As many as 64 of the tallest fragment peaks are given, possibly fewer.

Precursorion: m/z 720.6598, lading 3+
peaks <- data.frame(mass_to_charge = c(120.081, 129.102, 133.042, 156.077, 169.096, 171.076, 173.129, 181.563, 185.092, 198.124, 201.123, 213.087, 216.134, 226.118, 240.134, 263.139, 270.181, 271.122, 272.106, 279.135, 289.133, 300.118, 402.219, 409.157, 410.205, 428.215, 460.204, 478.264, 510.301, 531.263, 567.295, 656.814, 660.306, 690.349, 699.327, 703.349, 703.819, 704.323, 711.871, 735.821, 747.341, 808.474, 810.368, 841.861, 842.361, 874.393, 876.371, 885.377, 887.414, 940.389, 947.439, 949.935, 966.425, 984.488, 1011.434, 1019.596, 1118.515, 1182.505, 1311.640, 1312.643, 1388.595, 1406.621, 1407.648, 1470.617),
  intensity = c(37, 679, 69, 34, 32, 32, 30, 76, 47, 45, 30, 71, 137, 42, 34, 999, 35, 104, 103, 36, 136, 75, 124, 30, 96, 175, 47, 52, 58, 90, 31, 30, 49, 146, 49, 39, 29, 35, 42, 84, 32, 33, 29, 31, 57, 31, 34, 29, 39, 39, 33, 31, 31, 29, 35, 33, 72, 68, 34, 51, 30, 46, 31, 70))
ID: C[Carbamidomethyl]KLEEM[Oxidation]GFKDTDPDSKPF - firm, 99%
Elemental formula: C93H142N22O33S2
Theoretical neutral mass: 2158.9551 Da
Error: +1.1 ppm
Intensity explained: 57%
Residues the ladder does not order: C1-K2, M6-F8, K9-D12, P13-D14, P17-F18
Assignments: 263.139 is y2 | 428.215 is int(PDSK) | 690.349 is y6 | 216.134 is int(SK) | 289.133 is b2 | 402.219 is b3 | 271.122 is b2-H2O | 272.106 is b2-NH3 | 531.263 is b4 | 735.821 is b12^2 | 300.118 is int(PDS) | 213.087 is int(DP) | 133.042 is a1 | 842.361 is b14^2+i | 478.264 is y4 | 699.327 is prec-CH4SO^3 | 660.306 is b5 | 185.092 is int(DP-CO) | 460.204 is int(KDTD) | 198.124 is int(SK-H2O) | 120.081 is Imm-F | 1011.434 is b8 | 876.371 is b15-H2O^2 | 947.439 is b8-CH4SO | 841.861 is b14^2 | 885.377 is b15^2

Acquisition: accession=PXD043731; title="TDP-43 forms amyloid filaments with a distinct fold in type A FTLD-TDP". Species: Homo sapiens. The digesting enzyme was chymotrypsin. Instrument used: Orbitrap Eclipse. Fragmentation used: HCD.